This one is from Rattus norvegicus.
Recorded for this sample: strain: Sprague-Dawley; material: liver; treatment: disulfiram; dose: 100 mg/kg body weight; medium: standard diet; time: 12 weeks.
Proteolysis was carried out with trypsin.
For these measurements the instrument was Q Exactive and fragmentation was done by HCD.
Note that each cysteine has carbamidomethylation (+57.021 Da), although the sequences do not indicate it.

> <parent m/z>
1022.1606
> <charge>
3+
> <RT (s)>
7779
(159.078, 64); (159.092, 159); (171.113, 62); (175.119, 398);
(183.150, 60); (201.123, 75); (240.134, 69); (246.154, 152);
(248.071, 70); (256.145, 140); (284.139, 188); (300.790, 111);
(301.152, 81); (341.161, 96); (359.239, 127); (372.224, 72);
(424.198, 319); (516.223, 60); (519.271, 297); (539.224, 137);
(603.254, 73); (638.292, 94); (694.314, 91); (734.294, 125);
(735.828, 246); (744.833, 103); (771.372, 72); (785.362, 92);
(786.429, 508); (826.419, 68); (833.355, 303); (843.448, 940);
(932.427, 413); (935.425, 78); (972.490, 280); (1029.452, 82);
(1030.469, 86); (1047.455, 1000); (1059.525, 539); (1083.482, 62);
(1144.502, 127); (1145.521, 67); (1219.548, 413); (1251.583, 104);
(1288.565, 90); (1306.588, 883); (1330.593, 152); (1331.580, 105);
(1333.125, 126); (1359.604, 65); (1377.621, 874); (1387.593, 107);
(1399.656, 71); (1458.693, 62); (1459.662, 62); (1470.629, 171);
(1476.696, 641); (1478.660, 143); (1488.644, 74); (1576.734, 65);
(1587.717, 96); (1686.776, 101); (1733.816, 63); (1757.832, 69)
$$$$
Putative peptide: KGDVYFNSGDLLMIDRENFIYFHDR (prob. 0.60); else another sequence or form (prob. 0.40)
Precursor neutral mass: 3063.460 Da
Fragment ions: y_1 at 175.119, y_21²⁺ at 1333.125, y_20²⁺ at 1251.583, b_3 at 301.152, y_24-H2O²⁺ at 1459.662, b_10 at 1083.482